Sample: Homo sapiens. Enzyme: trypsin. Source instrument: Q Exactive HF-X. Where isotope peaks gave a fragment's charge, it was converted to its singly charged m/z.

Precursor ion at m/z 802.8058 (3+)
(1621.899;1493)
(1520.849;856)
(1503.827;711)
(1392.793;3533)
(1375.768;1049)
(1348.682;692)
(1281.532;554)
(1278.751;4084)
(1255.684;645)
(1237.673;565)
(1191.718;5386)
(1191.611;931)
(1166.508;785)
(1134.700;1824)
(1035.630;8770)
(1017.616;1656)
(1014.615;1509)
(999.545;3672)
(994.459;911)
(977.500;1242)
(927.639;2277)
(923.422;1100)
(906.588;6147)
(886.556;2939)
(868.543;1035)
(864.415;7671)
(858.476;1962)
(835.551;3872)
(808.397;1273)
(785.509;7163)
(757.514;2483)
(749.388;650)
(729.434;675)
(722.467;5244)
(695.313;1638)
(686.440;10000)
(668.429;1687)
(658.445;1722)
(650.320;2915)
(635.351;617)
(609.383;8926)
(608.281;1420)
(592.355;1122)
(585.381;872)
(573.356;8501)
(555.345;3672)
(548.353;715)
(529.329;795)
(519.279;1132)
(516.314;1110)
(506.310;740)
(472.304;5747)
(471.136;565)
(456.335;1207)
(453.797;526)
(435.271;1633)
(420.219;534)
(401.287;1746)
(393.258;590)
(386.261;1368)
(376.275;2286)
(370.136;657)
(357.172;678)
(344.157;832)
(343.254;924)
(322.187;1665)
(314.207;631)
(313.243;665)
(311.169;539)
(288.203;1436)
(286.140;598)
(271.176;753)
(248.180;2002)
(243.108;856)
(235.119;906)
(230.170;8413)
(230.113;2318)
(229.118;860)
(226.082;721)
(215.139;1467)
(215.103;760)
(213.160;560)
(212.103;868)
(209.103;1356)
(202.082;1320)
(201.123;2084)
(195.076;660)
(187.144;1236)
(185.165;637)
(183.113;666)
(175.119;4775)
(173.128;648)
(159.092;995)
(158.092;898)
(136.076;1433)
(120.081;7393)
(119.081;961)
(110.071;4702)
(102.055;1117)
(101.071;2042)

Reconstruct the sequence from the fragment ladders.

The precursor is at m/z 802.8058, its charge is 3+, and its neutral mass is 2405.396 Da.

y ladder as read from the C-terminus, with water plus a proton (19.018) as the base:
y1 175.119: +156.101 = R
y2 288.203: +113.084 = L/I
y3 401.287: +113.084 = L/I
y5 609.383: +208.096 = tentatively A + H, order unknown
y6 722.467: +113.084 = L/I
y7 835.551: +113.084 = L/I
y8 906.588: +71.037 = A
y9 1035.630: +129.042 = E
y10 1134.700: +99.070 = V
y11 1191.718: +57.018 = G
y12 1278.751: +87.033 = S
y13 1392.793: +114.042 = N
y14 1520.849: +128.056 = Q
y15 1621.899: +101.050 = T
Remainder from the last y ion to MH+: 784.50 = a gap, left open

For the b series, read from the N-terminus and start from a proton (1.007):
b2 472.304: +471.297 = tentatively K(+229.16) + N, order unknown
b3 573.356: +101.052 = T
b4 686.440: +113.084 = L/I
b5 785.509: +99.069 = V
b6 886.556: +101.047 = T
b7 1014.615: +128.059 = Q

So far the sequence reads <gap 471.297>TLVTQNSGVEALL<gap 208.096>LLR, with masses in place of the unread parts. Read L as L or I.

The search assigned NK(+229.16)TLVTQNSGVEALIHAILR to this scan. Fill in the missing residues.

Gap 471.297 -> NK(+229.16) (471.301)
Gap 208.096 -> HA (208.096)
The whole peptide comes to 2405.396 Da, against 2405.396 measured.

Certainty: firm, 98%
Peak annotations:
175.119  y_1
288.203  y_2
401.287  y_3
609.383  y_5
722.467  y_6
835.551  y_7
906.588  y_8
453.797  y_8 2+
1035.630  y_9
1134.700  y_10
1191.718  y_11
1278.751  y_12
1392.793  y_13
1520.849  y_14
1621.899  y_15
472.304  b_2
573.356  b_3
686.440  b_4
785.509  b_5
393.258  b_5 2+
886.556  b_6
1014.615  b_7
158.092  y_1-NH3
271.176  y_2-NH3
592.355  y_5-NH3
1017.616  y_9-H2O
1375.768  y_13-NH3
1503.827  y_14-NH3
555.345  b_3-H2O
668.429  b_4-H2O
868.543  b_6-H2O
435.271  b_6-NH3 2+
1255.684  b_10-NH3
658.445  a_4
757.514  a_5
173.128  internal-VT-CO
183.113  internal-VT-H2O
185.165  internal-LV-CO
187.144  internal-TL-CO
201.123  internal-VT
202.082  internal-NS
209.103  internal-HA
212.103  internal-TQ-H2O
213.160  internal-LV
215.139  internal-TL
229.118  internal-VE
230.113  internal-TQ
243.108  internal-QN
286.140  internal-GVE
314.207  internal-TLV
322.187  internal-IHA
344.157  internal-TQN
101.071  immonium Q
102.055  immonium E
110.071  immonium H
230.170  cleaved tag